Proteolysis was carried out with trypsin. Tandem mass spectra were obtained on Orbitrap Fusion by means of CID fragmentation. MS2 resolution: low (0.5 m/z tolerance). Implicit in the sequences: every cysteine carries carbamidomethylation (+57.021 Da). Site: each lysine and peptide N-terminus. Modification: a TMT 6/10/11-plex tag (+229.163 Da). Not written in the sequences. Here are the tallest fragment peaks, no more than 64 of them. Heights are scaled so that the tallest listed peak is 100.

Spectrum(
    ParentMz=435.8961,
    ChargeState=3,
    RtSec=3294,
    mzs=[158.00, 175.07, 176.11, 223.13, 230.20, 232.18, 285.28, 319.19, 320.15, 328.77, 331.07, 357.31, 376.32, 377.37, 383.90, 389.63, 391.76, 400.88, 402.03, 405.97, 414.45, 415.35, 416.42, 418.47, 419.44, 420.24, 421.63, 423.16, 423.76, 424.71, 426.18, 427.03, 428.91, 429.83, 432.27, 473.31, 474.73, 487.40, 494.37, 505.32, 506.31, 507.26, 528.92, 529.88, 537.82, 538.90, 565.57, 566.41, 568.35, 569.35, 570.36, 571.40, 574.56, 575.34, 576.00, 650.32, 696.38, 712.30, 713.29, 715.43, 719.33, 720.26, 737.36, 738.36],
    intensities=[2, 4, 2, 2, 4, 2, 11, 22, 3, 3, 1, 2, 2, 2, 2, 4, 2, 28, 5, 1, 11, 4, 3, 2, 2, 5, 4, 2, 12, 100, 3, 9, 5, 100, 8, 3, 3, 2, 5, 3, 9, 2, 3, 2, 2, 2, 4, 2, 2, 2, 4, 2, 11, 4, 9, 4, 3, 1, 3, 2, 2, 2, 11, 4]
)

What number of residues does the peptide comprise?
Peptide length = 10 residues.

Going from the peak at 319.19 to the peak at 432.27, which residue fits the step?
Peak-to-peak difference 113.08; matches leucine or isoleucine (L/I), residue mass 113.08.

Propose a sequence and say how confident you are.
FESGSHISGR (very high, 99%)

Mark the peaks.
{"y1 +R": 175.07, "y3 +SG": 319.19, "y4 +I": 432.27, "y5 +H": 569.35, "y5²⁺": 285.28, "y6²⁺ +S": 328.77, "y7 +G": 713.29, "y7²⁺": 357.31, "y8²⁺ +S": 400.88, "b2 +FE": 506.31, "b4 +SG": 650.32, "b5 +S": 737.36, "b7²⁺ +HI": 494.37, "y7-NH3": 696.38, "b5-H2O": 719.33, "prec-H2O³⁺": 429.83, "b2+i": 507.26, "b5+i": 738.36}

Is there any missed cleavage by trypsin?
No missed cleavages.